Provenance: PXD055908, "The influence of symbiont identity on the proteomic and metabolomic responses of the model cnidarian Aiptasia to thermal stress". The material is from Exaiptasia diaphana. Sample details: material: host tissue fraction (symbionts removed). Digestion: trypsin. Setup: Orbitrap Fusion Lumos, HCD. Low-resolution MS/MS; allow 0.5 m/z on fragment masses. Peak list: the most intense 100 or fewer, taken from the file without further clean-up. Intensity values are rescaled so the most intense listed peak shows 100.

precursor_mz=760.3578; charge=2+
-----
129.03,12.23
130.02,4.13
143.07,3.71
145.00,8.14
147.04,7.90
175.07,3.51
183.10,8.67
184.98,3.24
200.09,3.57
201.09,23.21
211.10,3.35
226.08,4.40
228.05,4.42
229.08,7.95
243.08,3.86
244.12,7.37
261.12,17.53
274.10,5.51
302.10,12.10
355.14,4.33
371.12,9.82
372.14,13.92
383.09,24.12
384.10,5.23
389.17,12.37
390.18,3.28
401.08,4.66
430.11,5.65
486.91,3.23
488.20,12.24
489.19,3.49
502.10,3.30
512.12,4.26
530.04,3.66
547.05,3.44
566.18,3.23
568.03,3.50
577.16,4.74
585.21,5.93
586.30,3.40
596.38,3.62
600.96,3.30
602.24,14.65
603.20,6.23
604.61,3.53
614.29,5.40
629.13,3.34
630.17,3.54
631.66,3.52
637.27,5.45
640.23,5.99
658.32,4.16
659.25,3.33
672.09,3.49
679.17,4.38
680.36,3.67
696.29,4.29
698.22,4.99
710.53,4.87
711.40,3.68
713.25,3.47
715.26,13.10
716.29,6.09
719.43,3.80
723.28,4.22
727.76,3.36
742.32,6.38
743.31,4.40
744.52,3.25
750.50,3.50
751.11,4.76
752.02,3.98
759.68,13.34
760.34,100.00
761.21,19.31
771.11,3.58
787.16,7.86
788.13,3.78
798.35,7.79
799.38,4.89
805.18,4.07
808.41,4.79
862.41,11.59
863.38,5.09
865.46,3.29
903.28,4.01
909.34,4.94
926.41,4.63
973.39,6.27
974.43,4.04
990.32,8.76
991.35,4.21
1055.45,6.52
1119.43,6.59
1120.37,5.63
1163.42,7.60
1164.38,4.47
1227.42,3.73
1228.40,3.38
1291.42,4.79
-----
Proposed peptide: EVD[Carbamidomethyl]EQM[Oxidation]LNVQNK (prob. 0.90)
Modified residues: carbamidomethylation on D3 and oxidation on M6
Calculated monoisotopic mass: 1518.6984 Da
Explained intensity: 41%
Measured neutral mass: 1518.701 Da
Residues the ladder does not order: E1-V2
What each peak is:
| m/z | ion |
|---|---|
| 147.04 | y1 |
| 261.12 | y2 |
| 389.17 | y3 |
| 488.20 | y4 |
| 602.24 | y5 |
| 715.26 | y6 |
| 862.41 | y7 |
| 990.32 | y8 |
| 1119.43 | y9 |
| 1291.42 | y10 |
| 229.08 | b2 |
| 401.08 | b3 |
| 530.04 | b4 |
| 658.32 | b5 |
| 805.18 | b6 |
| 129.03 | y1-18 |
| 243.08 | y2-18 |
| 371.12 | y3-18 |
| 372.14 | y3-17 |
| 585.21 | y5-17 |
| 973.39 | y8-17 |
| 211.10 | b2-18 |
| 383.09 | b3-18 |
| 512.12 | b4-18 |
| 640.23 | b5-18 |
| 201.09 | a2 |
| 502.10 | a4 |
| 630.17 | a5 |
| 390.18 | y3 13C |
| 489.19 | y4 13C |
| 603.20 | y5 13C |
| 716.29 | y6 13C |
| 863.38 | y7 13C |
| 974.43 | y8-17 13C |
| 991.35 | y8 13C |
| 1120.37 | y9 13C |